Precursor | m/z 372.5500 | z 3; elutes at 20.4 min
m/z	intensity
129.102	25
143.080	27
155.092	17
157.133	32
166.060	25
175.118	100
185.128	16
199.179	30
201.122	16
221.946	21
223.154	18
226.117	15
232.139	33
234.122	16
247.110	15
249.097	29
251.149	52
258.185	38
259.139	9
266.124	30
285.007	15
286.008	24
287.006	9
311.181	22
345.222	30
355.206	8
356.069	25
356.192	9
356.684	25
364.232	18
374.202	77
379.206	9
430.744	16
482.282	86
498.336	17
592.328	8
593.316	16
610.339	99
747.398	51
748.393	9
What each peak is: 175.12 y1; 232.14 y2; 345.22 y3; 482.28 y4; 610.34 y5; 747.40 y6; 374.20 y6 2+; 430.74 y7 2+; 143.08 b2; 593.32 y5-NH3; 157.13 int. AI-CO; 185.13 int. AI; 223.15 int. IH-CO; 251.15 int. IH; 266.12 int. HQ; 364.23 int. IIH; 379.21 int. IHQ
Suggested sequence: AAIIHQHLGR - 0.99
Calculated mass: 1114.6360 Da
Precursor error: -7.0 ppm
Matched intensity: 62%
Bonds covered: 8 of 9
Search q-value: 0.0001
Neutral mass: 1114.628 Da
Order not fixed by the main ion series: none

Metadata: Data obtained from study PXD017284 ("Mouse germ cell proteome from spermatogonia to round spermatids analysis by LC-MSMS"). In terms of species, the sample is from Mus musculus. Experimental condition: material: male germ cells; fraction: fraction 5. Protein cleavage by trypsin. Fragmentation by HCD; spectra measured on Q Exactive HF.